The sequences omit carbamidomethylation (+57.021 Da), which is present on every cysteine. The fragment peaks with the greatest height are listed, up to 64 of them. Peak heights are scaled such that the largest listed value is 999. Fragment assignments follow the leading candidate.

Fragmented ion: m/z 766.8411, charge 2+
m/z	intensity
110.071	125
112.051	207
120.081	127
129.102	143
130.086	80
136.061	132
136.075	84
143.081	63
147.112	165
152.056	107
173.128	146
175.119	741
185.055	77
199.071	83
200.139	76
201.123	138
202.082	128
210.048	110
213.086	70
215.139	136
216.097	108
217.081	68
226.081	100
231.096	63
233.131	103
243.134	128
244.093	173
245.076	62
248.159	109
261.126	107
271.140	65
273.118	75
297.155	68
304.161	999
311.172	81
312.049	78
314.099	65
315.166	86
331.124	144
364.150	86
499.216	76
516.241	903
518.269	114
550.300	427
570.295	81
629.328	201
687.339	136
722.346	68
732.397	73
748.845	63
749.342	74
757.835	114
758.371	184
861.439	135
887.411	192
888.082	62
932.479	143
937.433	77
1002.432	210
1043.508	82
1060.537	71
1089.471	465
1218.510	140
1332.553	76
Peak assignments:
y1: 175.119
y2: 304.161
y4: 516.241
y5: 629.328
y6: 758.371
y7: 887.411
y8: 1002.432
y9: 1089.471
y10: 1218.510
y11: 1332.553
b2: 201.123
b3: 315.166
y4-NH3: 499.216
b3-H2O: 297.155
a2: 173.128
precursor-H2O++: 757.835
internal ES-H2O: 199.071
internal SN: 202.082
internal PD: 213.086
internal EI-CO: 215.139
internal NE-CO: 216.097
internal ES: 217.081
internal NE-H2O: 226.081
internal EI: 243.134
internal NE: 244.093
internal DE: 245.076
internal SNE: 331.124
Best candidate: LSNESDEEIPDER (prob. 0.99)
Modifications: none; Chemical formula: C61H97N17O29; Monoisotopic mass: 1531.6638 Da; Bond coverage: 10 of 12; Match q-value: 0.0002; Protein match: Uncharacterized protein (CELE_T02B11.9, Q1XFZ0); Position in protein: 134-146; Protein's organism: Caenorhabditis elegans; Observed mass: 1531.668 Da

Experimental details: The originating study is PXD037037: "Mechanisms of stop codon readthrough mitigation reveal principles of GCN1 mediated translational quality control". Organisms in this study: Caenorhabditis elegans and Homo sapiens. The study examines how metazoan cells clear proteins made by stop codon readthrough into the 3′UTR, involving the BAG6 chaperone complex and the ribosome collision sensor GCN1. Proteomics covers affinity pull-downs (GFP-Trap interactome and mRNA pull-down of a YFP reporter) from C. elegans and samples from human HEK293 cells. Proteins were digested with trypsin. The instrument in this experiment was Q Exactive HF; ions were fragmented by HCD.